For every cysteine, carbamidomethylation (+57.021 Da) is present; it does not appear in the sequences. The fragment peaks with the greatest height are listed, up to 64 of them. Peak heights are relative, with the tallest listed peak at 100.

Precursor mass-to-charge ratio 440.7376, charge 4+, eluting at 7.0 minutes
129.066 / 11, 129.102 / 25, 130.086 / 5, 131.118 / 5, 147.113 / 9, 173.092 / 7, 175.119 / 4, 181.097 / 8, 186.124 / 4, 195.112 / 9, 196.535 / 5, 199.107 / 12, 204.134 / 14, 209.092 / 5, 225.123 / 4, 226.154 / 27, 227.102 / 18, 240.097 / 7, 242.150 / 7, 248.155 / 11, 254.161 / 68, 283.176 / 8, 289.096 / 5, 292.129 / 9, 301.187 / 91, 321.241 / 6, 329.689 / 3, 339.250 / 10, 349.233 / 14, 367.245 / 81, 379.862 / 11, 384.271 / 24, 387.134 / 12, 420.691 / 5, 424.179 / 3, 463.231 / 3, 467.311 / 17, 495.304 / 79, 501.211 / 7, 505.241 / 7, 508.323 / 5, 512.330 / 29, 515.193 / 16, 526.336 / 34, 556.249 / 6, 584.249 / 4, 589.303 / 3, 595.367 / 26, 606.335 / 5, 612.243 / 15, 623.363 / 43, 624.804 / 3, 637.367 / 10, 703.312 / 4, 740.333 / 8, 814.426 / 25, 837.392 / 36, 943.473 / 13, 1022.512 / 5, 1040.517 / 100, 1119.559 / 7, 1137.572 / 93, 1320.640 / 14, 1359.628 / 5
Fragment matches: 147.113 y1 +K, 204.134 y2 +G, 301.187 y3 +P, 526.336 y5 +PK, 814.426 y7 +CQ, 943.473 y8 +E, 1040.517 y9 +P, 1137.572 y10 +P, 379.862 y10+++, 254.161 b2 +RP, 367.245 b3 +I, 495.304 b4 +Q, 248.155 b4++, 623.363 b5 +Q, 129.102 y1-H2O, 130.086 y1-NH3, 186.124 y2-H2O, 283.176 y3-H2O, 637.367 y6-NH3, 463.231 y8-H2O++, 1022.512 y9-H2O, 1119.559 y10-H2O, 624.804 y11-NH3++, 349.233 b3-H2O, 175.119 b3-H2O++, 606.335 b5-NH3, 339.250 a3, 467.311 a4, 595.367 a5, 195.112 int PP, 199.107 int PE-CO, 209.092 int PE-H2O, 226.154 int PK, 227.102 int PE, 242.150 int IQ, 289.096 int CQ, 387.134 int PEC, 515.193 int PECQ, 612.243 int PPECQ
Top hit: RPIQQPPECQPKPGK
Certainty: 99%
Next best: none
Modifications: only the fixed ones
Molecular formula: C76H126N24O22S
Calculated monoisotopic mass: 1758.9199 Da
Error: +0.8 ppm
Matched intensity: 81%
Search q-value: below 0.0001
Source protein: Fe-S cluster assembly protein DRE2 (SMACR_05572, A0A8S8ZBV5)
Residues: 215-229
Species: Sordaria macrospora
Neutral mass: 1758.921 Da
Residues whose order the peaks leave open: R1-P2, C9-Q10, P11-K12

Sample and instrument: The sample was taken from Sordaria macrospora. Digest: trypsin.